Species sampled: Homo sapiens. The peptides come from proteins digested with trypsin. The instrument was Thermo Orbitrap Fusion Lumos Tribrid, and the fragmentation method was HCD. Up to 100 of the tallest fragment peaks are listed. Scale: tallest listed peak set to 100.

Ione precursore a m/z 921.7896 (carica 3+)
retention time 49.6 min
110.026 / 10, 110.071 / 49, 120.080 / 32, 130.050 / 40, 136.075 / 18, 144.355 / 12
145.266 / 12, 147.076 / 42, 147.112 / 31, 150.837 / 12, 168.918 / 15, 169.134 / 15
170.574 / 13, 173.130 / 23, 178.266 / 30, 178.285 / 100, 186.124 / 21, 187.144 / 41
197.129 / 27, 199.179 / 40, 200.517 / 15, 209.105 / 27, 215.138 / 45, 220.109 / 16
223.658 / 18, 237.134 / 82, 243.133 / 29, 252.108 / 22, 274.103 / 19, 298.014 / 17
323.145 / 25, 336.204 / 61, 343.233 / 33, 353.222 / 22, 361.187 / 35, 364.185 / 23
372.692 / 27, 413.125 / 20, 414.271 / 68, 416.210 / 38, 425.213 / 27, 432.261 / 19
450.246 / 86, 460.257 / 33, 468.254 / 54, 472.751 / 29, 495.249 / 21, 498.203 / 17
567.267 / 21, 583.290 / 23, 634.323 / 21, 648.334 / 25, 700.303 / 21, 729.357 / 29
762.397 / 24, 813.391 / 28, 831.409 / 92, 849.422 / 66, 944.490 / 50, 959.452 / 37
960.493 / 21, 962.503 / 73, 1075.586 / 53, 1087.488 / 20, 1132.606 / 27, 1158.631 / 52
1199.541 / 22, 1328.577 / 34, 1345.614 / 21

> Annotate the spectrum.
  831.409 b(8)-H2O
  450.246 b(4)
  237.134 b(2)
  962.503 b(9)
  849.422 b(8)
  336.204 b(3)
  468.254 y(4)
  1075.586 b(10)
  1158.631 b(11)-H2O
  944.490 b(9)-H2O
  110.071 imm(H)
  215.138 int(LT)
  147.076 y(1)
  187.144 int(LT-CO)
  130.050 y(1)-NH3
  416.210 b(8)-H2O++
  959.452 y(8)
  1328.577 y(12)-NH3
  120.080 imm(F)
  729.357 y(6)
  243.133 y(2)-NH3
  472.751 b(9)-H2O++
  813.391 y(7)-NH3
  197.129 int(LT-H2O)
  425.213 b(8)++
  372.692 b(7)-H2O++
  209.105 int(HA)
  323.145 int(NHA)
  762.397 b(7)
  252.108 int(NH)
  1345.614 y(12)
  634.323 b(6)

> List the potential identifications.
1) VHVNPSQSLLTLEGDDVETFNHALQ (prob. 99%)

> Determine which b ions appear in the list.
b2, b3, b4, b6, b7, b8, b9 and b10.

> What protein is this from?
Calsyntenin-3 (CLSTN3, Q9BQT9), residues 567 to 591.